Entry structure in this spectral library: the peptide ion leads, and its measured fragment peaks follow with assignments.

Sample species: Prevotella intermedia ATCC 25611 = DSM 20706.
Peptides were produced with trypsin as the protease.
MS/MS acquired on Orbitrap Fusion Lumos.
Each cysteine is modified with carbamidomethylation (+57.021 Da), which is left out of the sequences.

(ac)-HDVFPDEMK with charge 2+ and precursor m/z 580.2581
86.10(135)
88.04(116) (imm(D))
120.08(158) (imm(F))
129.10(270) (y1-H2O)
130.09(126) (y1-NH3)
133.04(213)
147.11(317) (y1)
152.08(252) (a1)
183.11(167)
200.14(999)
228.13(279)
232.11(105)
261.12(142) (y2-NH3)
276.16(125)
277.09(130) (b2-H2O)
278.15(159) (y2)
295.10(136) (b2)
299.17(115)
335.14(380)
375.22(192)
388.17(249)
394.17(133) (b3)
398.24(109)
404.15(147)
420.22(154)
459.20(175)
474.29(115)
541.24(162) (b4)
545.33(160)
558.27(130)
571.25(146) (p-H2O(2+))
619.28(210) (y5)
656.36(119)
673.39(269)
772.46(340)
865.41(122) (y7)
872.41(110)
932.49(581)
980.44(141) (y8)
1055.56(204)
Chance of being right: 0.90

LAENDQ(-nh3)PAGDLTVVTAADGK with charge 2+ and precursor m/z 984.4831
129.10(113) (y1-H2O)
157.13(185) (a2)
185.13(327) (b2)
201.09(153) (internal AE)
204.13(374) (y2)
256.17(122)
319.16(301) (y3)
323.10(362)
341.11(514) (internal NDQ(-nh3))
341.15(313) (internal PAGD)
359.12(352) (internal END)
390.20(330) (y4)
430.16(272) (internal AEND)
434.13(236)
452.14(181)
454.19(134)
454.23(160) (internal PAGDL)
461.24(358) (y5)
470.15(220) (internal ENDQ(-nh3))
525.23(138) (b5-H2O)
537.27(197)
541.19(216)
543.24(512) (b5)
555.28(134) (internal PAGDLT)
562.28(813) (y6)
636.34(157)
654.27(179) (b6)
654.35(172)
661.35(581) (y7)
753.42(159)
760.42(229) (y8)
861.47(243) (y9)
974.55(184) (y10)
1107.46(122)
1121.60(113)
1146.60(397) (y12)
1208.51(114)
1217.64(214) (y13)
1314.69(999) (y14)
1445.77(175)
Chance of being right: 0.90